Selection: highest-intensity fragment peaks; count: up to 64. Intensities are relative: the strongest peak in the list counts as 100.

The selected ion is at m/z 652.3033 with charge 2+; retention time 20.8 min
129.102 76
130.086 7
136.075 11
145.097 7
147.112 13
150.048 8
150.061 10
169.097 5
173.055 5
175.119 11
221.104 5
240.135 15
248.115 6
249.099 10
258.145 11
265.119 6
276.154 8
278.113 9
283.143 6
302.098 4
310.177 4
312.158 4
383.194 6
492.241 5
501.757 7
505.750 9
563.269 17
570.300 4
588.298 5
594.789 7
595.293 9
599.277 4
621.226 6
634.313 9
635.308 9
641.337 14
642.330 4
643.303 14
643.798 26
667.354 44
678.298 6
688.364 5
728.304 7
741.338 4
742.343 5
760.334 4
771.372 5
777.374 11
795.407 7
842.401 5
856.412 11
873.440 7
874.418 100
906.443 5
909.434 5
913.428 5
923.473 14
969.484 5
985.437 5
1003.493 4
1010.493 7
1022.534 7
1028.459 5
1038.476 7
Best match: DGEKPVDASEEK, 99%
PTMs: none | Theoretical neutral mass: 1302.5939 Da | Error: -1.5 ppm | Intensity explained: 50% | Backbone bonds with an ion: 8 of 11 | Species: Mus musculus | Observed mass: 1302.592 Da | Peptide ends: one end was not made by the enzyme
Peak labels: 129.10 is y1-H2O, 130.09 is y1-NH3, 147.11 is y1, 173.06 is b2, 258.15 is y2-H2O, 276.15 is y2, 302.10 is b3, 383.19 is internal PVDA, 501.76 is y9^2, 563.27 is y5, 594.79 is y11^2, 595.29 is y11^2 13C, 643.30 is parent-H2O^2, 643.80 is parent-NH3^2, 678.30 is y6, 741.34 is b7, 760.33 is y7-NH3, 856.41 is y8-H2O, 874.42 is y8, 1028.46 is b10

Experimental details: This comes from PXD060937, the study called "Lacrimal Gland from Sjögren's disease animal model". Sample source (organism): Mus musculus. Conditions of this sample: material: lacrimal gland; strain: NOR/LtJ (NOD-derived); health: Sjögren's disease model (dry eye); time: 38 weeks of age; extract: urea lysate, S-Trap tryptic digest. Digestion protease: trypsin. Instrument and fragmentation method: Orbitrap Fusion ETD, HCD.